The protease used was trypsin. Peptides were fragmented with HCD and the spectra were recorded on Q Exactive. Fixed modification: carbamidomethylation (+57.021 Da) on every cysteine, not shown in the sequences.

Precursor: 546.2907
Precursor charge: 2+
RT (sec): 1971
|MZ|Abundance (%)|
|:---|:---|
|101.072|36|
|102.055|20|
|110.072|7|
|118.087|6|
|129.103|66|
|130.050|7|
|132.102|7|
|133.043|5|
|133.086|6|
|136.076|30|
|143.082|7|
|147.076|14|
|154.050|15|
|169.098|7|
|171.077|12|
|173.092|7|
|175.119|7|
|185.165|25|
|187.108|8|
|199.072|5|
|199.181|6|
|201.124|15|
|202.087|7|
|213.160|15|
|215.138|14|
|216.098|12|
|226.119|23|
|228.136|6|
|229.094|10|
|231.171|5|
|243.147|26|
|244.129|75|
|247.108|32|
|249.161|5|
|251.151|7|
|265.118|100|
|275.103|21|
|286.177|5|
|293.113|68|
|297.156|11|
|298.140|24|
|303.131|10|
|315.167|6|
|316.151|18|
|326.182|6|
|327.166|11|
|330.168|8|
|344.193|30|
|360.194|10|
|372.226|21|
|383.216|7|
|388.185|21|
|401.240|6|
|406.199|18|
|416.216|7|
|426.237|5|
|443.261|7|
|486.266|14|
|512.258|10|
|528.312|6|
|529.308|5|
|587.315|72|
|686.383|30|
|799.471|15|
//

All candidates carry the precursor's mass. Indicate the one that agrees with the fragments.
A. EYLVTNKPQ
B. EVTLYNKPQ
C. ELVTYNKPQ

Answer: A

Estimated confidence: 0.99
Fragment annotation: 147.076 is y_1, 244.129 is y_2, 372.226 is y_3, 486.266 is y_4, 587.315 is y_5, 686.383 is y_6, 799.471 is y_7, 293.113 is b_2, 406.199 is b_3, 130.050 is y_1-17, 226.119 is y_2-18, 275.103 is b_2-18, 388.185 is b_3-18, 416.216 is b_7-17^2+, 102.055 is a_1, 265.118 is a_2, 185.165 is int LV-28, 201.124 is int VT, 213.160 is int LV, 216.098 is int TN, 243.147 is int NK, 297.156 is int VTN-18, 315.167 is int VTN, 326.182 is int TNK-18, 344.193 is int TNK, 443.261 is int VTNK, 101.072 is imm(Q), 136.076 is imm(Y)